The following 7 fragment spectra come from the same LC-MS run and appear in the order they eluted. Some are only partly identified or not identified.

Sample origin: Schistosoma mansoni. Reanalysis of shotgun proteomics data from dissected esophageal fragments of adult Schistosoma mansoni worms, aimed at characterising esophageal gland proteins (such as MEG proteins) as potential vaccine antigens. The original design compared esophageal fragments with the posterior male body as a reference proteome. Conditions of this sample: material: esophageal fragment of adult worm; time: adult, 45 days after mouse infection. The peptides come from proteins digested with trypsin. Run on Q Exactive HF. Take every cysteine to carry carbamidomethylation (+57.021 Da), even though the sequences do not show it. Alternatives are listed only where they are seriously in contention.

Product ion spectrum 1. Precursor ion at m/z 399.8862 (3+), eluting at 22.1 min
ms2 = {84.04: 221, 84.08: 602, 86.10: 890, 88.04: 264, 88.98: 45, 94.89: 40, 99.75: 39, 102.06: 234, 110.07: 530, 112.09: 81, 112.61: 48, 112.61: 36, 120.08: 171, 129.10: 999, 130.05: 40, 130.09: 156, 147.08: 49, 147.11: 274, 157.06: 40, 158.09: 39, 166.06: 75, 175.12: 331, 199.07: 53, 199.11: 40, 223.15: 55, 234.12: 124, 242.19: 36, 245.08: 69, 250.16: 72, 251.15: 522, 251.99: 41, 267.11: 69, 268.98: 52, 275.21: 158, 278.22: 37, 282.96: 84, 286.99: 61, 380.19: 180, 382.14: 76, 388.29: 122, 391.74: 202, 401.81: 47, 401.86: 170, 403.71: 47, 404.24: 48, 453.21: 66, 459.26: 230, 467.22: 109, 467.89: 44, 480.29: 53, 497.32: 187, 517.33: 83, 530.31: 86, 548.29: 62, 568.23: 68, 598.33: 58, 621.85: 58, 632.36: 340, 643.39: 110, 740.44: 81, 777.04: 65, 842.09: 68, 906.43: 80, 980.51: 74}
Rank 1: LHESVDEIKK (99%)
Peak assignments: 147.11 [y1+], 275.21 [y2+], 388.29 [y3+], 517.33 [y4+], 632.36 [y5+], 251.15 [b2+], 380.19 [b3+], 467.22 [b4+], 129.10 [y1-H2O+], 130.09 [y1-NH3+], 250.16 [y4-H2O++], 548.29 [b5-H2O+], 223.15 [a2+], 453.21 [internal HESV], 84.04 [imm. E-H2O], 84.08 [imm. K-NH3], 86.10 [imm. L/I], 88.04 [imm. D], 102.06 [imm. E], 110.07 [imm. H]

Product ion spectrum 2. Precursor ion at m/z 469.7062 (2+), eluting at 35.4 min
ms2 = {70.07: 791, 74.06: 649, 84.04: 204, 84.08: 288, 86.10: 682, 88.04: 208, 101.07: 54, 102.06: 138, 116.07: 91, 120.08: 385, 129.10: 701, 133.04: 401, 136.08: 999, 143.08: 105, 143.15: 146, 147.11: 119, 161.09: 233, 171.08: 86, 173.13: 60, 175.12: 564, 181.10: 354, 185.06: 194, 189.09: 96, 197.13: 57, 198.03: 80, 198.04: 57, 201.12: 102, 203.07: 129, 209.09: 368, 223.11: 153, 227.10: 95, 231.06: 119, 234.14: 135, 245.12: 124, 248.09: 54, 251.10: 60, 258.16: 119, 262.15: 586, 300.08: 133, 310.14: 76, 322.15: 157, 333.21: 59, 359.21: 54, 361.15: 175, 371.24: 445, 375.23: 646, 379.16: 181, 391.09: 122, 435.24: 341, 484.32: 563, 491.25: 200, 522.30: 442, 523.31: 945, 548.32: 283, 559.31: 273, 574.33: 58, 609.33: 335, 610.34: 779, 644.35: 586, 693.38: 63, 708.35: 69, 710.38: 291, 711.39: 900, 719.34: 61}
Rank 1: DDCLLM[+15.9949]R (90%)
Peak assignments: 175.12 [y1+], 322.15 [y2+], 435.24 [y3+], 548.32 [y4+], 708.35 [y5+], 231.06 [b2+], 391.09 [b3+], 258.16 [y2-CH4SO+], 371.24 [y3-CH4SO+], 484.32 [y4-CH4SO+], 644.35 [y5-CH4SO+], 88.04 [a1+], 203.07 [a2+], 86.10 [imm. L/I], 133.04 [imm. C(cam)]

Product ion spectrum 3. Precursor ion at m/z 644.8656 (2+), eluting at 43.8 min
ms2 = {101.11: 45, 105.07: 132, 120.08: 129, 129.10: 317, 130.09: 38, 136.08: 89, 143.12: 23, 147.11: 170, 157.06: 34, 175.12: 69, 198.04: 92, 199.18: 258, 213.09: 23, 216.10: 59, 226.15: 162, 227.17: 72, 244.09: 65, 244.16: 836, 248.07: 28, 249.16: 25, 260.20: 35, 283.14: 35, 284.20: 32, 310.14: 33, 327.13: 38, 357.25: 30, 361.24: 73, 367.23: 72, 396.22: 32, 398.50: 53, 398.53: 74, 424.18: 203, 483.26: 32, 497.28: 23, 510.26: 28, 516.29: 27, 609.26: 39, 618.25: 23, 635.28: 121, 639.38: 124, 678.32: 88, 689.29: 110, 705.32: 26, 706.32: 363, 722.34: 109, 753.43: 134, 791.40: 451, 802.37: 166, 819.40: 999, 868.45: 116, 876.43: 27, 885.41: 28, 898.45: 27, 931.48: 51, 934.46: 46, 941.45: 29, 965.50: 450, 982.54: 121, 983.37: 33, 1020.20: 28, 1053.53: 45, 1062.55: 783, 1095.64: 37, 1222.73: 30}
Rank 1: LLPPDNPNALPK (99%)
Peak assignments: 147.11 [y1+], 244.16 [y2+], 357.25 [y3+], 639.38 [y6+], 753.43 [y7+], 868.45 [y8+], 965.50 [y9+], 483.26 [y9++], 1062.55 [y10+], 227.17 [b2+], 129.10 [y1-H2O+], 130.09 [y1-NH3+], 226.15 [y2-H2O+], 199.18 [a2+], 283.14 [internal PNA], 310.14 [internal PPD], 327.13 [internal PDN], 396.22 [internal PNAL], 424.18 [internal PPDN], 609.26 [internal PDNPNA], 635.28 [internal PPDNPN], 101.11 [imm. K]

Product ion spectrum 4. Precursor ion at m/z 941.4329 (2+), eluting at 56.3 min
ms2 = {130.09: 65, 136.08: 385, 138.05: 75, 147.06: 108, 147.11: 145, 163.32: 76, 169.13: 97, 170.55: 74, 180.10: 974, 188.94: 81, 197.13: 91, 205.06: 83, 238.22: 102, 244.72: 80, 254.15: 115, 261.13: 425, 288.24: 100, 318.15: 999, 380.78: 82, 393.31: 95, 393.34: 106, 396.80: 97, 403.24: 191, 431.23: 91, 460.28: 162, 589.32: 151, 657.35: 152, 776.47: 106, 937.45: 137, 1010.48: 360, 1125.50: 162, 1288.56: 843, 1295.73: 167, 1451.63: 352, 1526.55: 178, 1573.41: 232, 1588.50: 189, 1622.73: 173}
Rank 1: LM[+15.9949]GLYYDNGSYEEALK (99%)
Peak assignments: 147.11 [y1+], 460.28 [y4+], 589.32 [y5+], 1010.48 [y9+], 1125.50 [y10+], 1288.56 [y11+], 1451.63 [y12+], 261.13 [b2+], 318.15 [b3+], 130.09 [y1-NH3+], 197.13 [b2-CH4SO+], 254.15 [b3-CH4SO+], 205.06 [internal M[+15.9949]G], 136.08 [imm. Y]

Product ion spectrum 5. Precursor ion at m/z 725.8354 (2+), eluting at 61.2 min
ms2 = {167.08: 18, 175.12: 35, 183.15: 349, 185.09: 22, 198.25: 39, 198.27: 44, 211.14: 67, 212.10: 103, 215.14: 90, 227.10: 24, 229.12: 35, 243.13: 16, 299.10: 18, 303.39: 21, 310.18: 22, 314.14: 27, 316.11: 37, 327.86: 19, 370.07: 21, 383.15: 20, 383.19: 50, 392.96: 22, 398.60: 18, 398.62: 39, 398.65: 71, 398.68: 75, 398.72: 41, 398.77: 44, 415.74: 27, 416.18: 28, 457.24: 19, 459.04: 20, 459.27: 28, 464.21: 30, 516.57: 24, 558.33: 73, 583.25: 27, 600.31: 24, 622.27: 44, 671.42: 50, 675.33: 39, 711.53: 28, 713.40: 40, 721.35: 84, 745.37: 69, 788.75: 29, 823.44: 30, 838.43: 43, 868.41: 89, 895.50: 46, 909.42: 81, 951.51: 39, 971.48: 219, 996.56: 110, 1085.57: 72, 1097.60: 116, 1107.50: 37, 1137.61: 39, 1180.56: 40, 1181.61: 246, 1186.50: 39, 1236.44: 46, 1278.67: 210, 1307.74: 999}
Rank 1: [-17.0265]-QM[+15.9949]PNLFVSASSDR (90%)
Peak assignments: 175.12 [y1+], 464.21 [y4+], 622.27 [y6+], 721.35 [y7+], 868.41 [y8+], 583.25 [b5+]
Likely also present: ELPLGDSGVPITTSHIVNIGR/3 at m/z 725.73, with 243.13 [b2+], 459.27 [y4+], 558.33 [y5+], 671.42 [y6+], 895.50 [y8+], 996.56 [y9+], 1097.60 [y10+], 1307.74 [y12+]

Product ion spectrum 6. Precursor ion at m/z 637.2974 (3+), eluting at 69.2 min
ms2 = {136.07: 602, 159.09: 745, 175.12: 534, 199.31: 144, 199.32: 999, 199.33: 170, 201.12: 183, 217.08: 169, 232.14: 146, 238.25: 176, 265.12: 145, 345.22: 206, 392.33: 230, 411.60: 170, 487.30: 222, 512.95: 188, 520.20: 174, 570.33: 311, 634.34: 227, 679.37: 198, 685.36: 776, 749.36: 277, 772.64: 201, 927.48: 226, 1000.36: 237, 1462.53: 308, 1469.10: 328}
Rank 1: VACDTIDTWVDM[+15.9949]AALGR (90%)
Peak assignments: 175.12 [y1+], 232.14 [y2+], 345.22 [y3+], 487.30 [y5+], 634.34 [y6+], 749.36 [y7+], 570.33 [y6-CH4SO+], 685.36 [y7-CH4SO+], 159.09 [imm. W]

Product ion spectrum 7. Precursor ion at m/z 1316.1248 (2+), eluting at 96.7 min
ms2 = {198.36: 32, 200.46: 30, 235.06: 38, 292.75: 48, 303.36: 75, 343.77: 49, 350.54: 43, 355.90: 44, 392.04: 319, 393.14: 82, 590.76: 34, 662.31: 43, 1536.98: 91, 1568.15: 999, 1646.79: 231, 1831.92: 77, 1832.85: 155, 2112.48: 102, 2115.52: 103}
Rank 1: NVEDVELWLDDVETQIASEDVGR (60%) or anything else (40%)
Peak assignments: 662.31 [y6+], 1646.79 [y15+], 1832.85 [y16+]